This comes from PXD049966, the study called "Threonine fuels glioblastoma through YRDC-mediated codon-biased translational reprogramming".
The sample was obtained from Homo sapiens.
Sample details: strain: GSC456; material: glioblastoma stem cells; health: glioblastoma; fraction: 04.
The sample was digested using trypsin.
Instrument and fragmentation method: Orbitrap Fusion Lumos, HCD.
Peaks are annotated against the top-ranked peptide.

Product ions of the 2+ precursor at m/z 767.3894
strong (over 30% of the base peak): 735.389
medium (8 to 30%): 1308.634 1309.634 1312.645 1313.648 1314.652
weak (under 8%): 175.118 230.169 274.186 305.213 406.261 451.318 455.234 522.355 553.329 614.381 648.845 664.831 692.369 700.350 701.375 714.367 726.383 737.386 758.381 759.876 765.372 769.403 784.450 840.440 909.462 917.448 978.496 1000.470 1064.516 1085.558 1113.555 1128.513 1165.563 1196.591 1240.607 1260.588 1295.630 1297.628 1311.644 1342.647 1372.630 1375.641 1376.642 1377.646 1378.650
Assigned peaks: y1 175.12, y2 274.19, cleaved tag 305.21, b1 406.26, b2 553.33, y6-64 701.38, p-64^2+ 735.39, p-18^2+ 758.38, y6 765.37, b4 769.40, b5 840.44, y8-64 917.45, b6 1000.47, y9-64 1064.52, a7 1085.56, b7 1113.56, y9 1128.51, b8-64 1196.59, b8 1260.59
Rank 1: [+304.2071]-TFSEAC[+57.0215]LM[+15.9949]VR (fairly high, 90%)
Elemental formula: C59[13C]7H109N15[15N]2O20S2; Theoretical neutral mass: 1532.7652 Da; Matched intensity: 53%; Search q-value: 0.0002; Taxon: Homo sapiens; Neutral mass: 1532.764 Da; Stretches of unproven order: S3-E4